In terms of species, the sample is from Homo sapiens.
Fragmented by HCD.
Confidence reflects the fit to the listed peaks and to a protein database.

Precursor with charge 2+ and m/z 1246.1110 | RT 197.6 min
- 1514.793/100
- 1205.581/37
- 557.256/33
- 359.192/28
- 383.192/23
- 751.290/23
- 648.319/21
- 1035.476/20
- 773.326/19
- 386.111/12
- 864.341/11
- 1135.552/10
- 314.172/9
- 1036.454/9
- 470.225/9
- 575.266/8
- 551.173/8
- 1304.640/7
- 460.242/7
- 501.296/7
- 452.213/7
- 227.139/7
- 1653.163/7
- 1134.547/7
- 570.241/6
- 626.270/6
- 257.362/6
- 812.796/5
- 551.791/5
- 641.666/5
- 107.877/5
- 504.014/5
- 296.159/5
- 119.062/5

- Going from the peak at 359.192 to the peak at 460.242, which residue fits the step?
  The difference is 101.050, which corresponds to threonine (T), residue mass 101.048.

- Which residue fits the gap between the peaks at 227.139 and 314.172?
  Taking the difference yields 87.033, in agreement with serine (S), residue mass 87.032.

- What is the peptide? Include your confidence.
  (+42.01)-AISSSSC(+57.02)ELPLVAVC(+57.02)QVTSTPDK (0.99)

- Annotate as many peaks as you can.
  227.139 b2, 296.159 b3-H2O, 314.172 b3, 359.192 y3, 383.192 b4-H2O, 460.242 y4, 470.225 b5-H2O, 557.256 b6-H2O, 575.266 b6, 648.319 y6, 864.341 b8, 1035.476 y9, 1134.547 y10, 1205.581 y11, 1304.640 y12, 1514.793 y14

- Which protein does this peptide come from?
  Deaminated glutathione amidase (NIT1, Q86X76), residues 38 to 60.